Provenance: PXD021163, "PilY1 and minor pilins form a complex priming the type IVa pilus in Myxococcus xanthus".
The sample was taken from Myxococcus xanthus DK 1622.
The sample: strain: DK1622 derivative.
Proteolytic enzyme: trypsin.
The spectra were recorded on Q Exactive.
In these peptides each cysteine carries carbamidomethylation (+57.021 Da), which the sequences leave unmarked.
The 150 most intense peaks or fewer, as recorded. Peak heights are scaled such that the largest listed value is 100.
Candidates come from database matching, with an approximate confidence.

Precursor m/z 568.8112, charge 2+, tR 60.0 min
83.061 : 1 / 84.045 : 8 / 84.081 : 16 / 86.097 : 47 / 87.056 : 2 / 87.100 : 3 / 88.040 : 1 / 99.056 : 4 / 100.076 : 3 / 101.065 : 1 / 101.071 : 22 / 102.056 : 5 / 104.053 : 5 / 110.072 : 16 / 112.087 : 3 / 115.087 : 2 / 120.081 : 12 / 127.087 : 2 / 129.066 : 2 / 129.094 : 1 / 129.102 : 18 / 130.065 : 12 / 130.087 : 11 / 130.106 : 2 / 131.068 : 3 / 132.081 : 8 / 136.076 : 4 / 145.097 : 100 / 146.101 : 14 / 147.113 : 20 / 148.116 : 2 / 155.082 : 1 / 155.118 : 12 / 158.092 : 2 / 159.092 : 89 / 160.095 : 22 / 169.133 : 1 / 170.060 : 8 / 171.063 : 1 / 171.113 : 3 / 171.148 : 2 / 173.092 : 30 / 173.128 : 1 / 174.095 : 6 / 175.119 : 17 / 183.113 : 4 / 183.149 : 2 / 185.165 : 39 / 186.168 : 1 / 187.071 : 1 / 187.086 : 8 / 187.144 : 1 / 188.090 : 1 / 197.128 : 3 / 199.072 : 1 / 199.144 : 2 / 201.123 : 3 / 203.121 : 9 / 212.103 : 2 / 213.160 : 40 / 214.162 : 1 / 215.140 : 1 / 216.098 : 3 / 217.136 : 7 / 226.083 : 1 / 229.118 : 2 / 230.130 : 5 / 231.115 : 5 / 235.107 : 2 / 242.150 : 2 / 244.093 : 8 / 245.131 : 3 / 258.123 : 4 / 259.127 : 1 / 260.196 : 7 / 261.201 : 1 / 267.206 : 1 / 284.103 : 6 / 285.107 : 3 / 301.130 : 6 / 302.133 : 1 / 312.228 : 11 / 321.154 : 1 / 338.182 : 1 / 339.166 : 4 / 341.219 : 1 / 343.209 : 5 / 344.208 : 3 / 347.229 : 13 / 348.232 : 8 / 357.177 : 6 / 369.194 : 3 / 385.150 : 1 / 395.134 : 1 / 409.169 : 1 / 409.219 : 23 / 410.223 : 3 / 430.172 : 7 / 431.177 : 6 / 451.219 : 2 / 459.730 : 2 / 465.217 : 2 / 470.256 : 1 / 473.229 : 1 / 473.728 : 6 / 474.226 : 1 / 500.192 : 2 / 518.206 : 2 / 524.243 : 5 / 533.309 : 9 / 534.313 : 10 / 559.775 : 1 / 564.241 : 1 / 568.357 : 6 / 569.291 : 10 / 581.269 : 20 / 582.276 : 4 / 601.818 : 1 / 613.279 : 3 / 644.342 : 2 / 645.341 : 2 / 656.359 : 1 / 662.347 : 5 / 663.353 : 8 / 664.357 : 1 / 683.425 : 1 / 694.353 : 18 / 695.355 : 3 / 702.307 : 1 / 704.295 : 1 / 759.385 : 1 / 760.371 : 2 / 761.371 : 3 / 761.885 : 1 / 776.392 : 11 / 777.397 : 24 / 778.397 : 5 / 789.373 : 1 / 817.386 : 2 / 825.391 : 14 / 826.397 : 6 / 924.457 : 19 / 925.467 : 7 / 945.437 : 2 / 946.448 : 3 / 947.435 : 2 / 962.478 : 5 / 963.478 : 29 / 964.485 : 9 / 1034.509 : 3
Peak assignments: 175.119 [y1 +R]; 338.182 [y2 +Y]; 409.219 [y3 +A]; 524.243 [y4 +N[+0.9840]]; 581.269 [y5 +G]; 694.353 [y6 +L]; 825.391 [y7 +M]; 924.457 [y8 +V]; 213.160 [b2 +LV]; 312.228 [b3 +V]; 158.092 [y1-NH3]; 321.154 [y2-NH3]; 564.241 [y5-NH3]; 339.166 [y6-NH3^2+]; 185.165 [a2]; 244.093 [int GN[+0.9840]A]; 357.177 [int LGN[+0.9840]A]; 86.097 [Imm-L/I]; 104.053 [Imm-M]; 112.087 [Imm-R-NH3]; 136.076 [Imm-Y]; 87.100 [Imm-L/I isotope]; 186.168 [a2 isotope]; 214.162 [b2 isotope]; 410.223 [y3 isotope]; 582.276 [y5 isotope]; 695.355 [y6 isotope]; 826.397 [y7 isotope]; 925.467 [y8 isotope]
Best match: LVVMLGN[+0.9840]AYR [98%]
Modifications: deamidation on N7; Calculated monoisotopic mass: 1135.6060 Da; Precursor mass error: +1.7 ppm; Backbone bonds with an ion: 8 of 9; Source protein: Tetratricopeptide repeat protein (MXAN_5319, Q1D1K3); Residues: 690-699; Organism: Myxococcus xanthus; Stretches of unproven order: L1-V2